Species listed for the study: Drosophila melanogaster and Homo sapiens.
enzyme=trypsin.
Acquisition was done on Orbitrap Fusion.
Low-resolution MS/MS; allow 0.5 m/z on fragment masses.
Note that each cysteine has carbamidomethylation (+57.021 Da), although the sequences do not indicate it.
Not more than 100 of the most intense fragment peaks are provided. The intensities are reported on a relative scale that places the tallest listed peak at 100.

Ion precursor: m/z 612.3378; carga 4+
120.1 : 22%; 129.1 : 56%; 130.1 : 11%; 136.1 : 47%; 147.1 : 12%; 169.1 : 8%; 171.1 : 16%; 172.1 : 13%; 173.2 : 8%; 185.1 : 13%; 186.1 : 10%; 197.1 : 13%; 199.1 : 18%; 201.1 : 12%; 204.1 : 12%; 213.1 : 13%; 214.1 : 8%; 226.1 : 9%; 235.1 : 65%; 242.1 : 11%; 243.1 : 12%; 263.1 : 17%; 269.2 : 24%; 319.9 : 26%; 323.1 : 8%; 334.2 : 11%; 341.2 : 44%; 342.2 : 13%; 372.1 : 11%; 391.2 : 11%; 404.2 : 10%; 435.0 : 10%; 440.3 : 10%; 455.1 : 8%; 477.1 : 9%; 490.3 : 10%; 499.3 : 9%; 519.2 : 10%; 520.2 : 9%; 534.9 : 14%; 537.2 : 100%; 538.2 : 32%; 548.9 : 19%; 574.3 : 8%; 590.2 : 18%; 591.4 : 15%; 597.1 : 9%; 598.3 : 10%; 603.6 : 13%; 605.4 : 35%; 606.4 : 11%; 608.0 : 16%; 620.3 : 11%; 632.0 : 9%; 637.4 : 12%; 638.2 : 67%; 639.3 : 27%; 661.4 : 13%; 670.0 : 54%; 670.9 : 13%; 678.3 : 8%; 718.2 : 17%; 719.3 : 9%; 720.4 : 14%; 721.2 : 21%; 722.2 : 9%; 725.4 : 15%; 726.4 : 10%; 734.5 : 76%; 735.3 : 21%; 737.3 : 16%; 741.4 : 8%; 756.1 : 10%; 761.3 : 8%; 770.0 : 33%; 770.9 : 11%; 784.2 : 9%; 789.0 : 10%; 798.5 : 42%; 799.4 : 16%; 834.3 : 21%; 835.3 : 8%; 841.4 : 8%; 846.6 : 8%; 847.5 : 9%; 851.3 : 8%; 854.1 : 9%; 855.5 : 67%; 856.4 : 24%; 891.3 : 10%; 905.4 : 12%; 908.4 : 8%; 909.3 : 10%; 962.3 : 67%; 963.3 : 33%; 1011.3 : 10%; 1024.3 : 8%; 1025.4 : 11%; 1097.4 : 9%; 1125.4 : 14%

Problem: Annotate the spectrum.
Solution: y1 147.1, y2 204.1, y3 341.2, y4 440.3, y5 537.2, y6 638.2, y7 737.3, y8 851.3, y9^2+ 455.1, y16^3+ 574.3, b2 242.1, b8^2+ 499.3, b9^2+ 548.9, b10^2+ 605.4, b11^2+ 670.0, b12^2+ 734.5, b13^2+ 770.0, b14^2+ 798.5, b15^2+ 855.5, y1-H2O 129.1, y3-H2O 323.1, y5-H2O 519.2, b3-H2O^2+ 169.1, b15-H2O^2+ 846.6, y14^2+ or b12-H2O^2+ 725.4, precursor-H2O^4+ 608.0, y5 isotope 538.2, y6 isotope 639.3

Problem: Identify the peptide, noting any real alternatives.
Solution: KIIEELRDVLEEAGNVTPVHGK
Confidence: 0.99

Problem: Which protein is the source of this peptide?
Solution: 26S proteasome non-ATPase regulatory subunit 13 (Rpn9, Q7KMP8, Drosophila melanogaster), residues 139 to 160.

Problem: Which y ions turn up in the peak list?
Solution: y1, y2, y3, y4, y5, y6, y7, y8, y9 and y16.